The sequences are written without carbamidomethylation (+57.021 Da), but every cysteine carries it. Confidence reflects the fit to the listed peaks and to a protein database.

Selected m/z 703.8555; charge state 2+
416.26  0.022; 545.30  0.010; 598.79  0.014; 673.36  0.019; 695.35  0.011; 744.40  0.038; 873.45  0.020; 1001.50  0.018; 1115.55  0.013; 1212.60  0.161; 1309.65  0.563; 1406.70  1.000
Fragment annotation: 1406.70 is precursor | 1309.65 is y12 | 1212.60 is y11 | 744.40 is y7 | 416.26 is y4 | 873.45 is y8 | 673.36 is y6 | 1001.50 is y9 | 1115.55 is y10 | 545.30 is y5
Top candidate: PPPNQEAQEAVAR
Estimated confidence: secure
Molecular formula: C59H95N19O21
Precursor mass error: +1.0 ppm
Intensity explained: 99%
Protein: Plectin (Plec, Q9QXS1)
Protein positions: 1004-1016
Observed mass: 1405.696 Da
Peptide ends: one end was not made by the enzyme
Order not fixed by the main ion series: A10-R13

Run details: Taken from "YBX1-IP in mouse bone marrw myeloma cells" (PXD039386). Organism: Mus musculus. The sample: material: bone marrow myeloma cells; treatment: immunoprecipitation with anti-YBX1 antibody; extract: YBX1 immunoprecipitate, in-gel trypsin digest. Cleavage enzyme: trypsin. Instrument used: Q Exactive HF. Fragmentation used: CID.